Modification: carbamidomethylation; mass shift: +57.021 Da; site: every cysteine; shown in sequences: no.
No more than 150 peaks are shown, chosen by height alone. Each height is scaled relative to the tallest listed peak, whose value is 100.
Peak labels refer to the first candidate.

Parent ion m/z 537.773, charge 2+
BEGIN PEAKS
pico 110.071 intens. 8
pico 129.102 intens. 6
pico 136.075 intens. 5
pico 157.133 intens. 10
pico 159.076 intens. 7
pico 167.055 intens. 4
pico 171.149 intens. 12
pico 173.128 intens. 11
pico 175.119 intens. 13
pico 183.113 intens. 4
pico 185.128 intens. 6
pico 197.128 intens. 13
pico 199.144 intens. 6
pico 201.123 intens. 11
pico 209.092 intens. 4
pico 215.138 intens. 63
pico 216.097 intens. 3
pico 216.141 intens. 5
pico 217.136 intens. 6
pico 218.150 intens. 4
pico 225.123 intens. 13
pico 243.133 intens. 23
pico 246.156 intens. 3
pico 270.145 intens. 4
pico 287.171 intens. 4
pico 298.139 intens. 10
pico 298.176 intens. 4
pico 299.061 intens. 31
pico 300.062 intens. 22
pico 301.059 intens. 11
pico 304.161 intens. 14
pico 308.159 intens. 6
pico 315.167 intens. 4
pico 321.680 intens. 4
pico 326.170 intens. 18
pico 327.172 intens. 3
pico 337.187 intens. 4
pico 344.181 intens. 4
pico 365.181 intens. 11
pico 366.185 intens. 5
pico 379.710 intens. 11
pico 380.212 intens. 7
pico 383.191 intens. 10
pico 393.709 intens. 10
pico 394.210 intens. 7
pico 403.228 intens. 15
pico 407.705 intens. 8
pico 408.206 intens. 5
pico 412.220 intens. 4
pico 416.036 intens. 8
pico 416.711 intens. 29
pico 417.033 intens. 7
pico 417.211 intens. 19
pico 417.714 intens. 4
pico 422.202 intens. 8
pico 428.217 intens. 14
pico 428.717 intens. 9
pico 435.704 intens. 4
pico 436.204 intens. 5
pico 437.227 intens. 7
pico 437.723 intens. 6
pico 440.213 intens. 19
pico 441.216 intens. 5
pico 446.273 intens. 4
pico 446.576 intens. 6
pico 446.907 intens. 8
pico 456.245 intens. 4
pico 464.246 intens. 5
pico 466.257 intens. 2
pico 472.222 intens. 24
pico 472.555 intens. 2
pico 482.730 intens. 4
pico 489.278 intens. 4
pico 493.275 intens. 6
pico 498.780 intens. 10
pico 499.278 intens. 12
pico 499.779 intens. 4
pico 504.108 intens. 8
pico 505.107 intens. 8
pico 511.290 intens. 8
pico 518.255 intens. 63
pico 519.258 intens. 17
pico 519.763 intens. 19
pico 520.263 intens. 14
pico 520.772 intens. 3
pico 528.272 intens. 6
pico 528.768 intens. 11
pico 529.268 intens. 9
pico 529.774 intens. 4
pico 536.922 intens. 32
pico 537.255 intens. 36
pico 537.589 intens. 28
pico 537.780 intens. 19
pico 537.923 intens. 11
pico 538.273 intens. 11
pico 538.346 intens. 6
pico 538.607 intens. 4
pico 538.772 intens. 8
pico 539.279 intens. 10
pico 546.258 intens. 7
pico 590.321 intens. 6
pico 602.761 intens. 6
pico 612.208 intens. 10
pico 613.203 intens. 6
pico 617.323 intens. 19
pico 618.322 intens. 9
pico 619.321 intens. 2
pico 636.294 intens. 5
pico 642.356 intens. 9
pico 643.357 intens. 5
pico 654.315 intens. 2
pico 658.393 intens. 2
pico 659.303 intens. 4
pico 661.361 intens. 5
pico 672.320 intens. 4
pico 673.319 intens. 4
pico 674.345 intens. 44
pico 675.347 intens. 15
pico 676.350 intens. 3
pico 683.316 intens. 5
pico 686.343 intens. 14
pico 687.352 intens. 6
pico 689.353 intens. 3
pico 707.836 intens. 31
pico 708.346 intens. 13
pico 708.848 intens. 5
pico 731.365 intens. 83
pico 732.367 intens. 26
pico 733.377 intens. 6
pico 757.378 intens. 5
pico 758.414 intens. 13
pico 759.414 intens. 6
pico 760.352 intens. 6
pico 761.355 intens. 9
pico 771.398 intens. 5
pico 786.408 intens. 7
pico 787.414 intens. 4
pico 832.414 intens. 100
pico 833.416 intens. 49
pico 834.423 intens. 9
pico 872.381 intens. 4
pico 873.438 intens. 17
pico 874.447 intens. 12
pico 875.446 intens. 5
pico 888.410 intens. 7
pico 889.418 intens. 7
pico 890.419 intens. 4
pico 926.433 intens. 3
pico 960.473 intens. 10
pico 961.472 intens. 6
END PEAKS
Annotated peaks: 832.414 (y8+), 731.365 (y7+), 518.255 (y4+), 215.138 (a2+), 833.416 (y8+ isotope), 674.345 (y6+), 416.711 (y8++), 732.367 (y7+ isotope), 243.133 (b2+), 617.323 (y5+), 440.213 (b5-H2O+), 417.211 (y8++ isotope), 326.170 (b3-H2O+), 519.258 (y4+ isotope), 403.228 (y3+), 675.347 (y6+ isotope), 304.161 (y2+), 225.123 (b2-H2O+), 175.119 (y1+), 528.768 (parent-H2O++), 383.191 (b4-H2O+), 618.322 (y5+ isotope), 529.268 (parent-H2O++ isotope), 834.423 (y8+ 2nd isotope), 407.705 (y8-H2O++), 159.076 (TG internal), 733.377 (y7+ 2nd isotope), 408.206 (y8-H2O++ isotope), 216.141 (a2+ isotope), 441.216 (b5-H2O+ isotope), 464.246 (y9-H2O++), 417.714 (y8++ 2nd isotope), 344.181 (b3+), 315.167 (TGGV internal), 529.774 (parent-H2O++ 2nd isotope), 672.320 (b7+), 216.097 (TGG internal), 327.172 (b3-H2O+ isotope), 676.350 (y6+ 2nd isotope), 654.315 (b7-H2O+), 619.321 (y5+ 2nd isotope)
Best match: Q[Deamidated]LTGGVDVER, 0.99
Calculated mass: 1073.5353 Da; Bond coverage: 8 of 9; From protein: Eukaryotic translation initiation factor 4 gamma 3 (EIF4G3, O43432); Precursor neutral mass: 1073.531 Da; Order not fixed by the main ion series: Q1-L2

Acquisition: Taxonomy: Homo sapiens. Protease: trypsin. Fragmentation was carried out by HCD.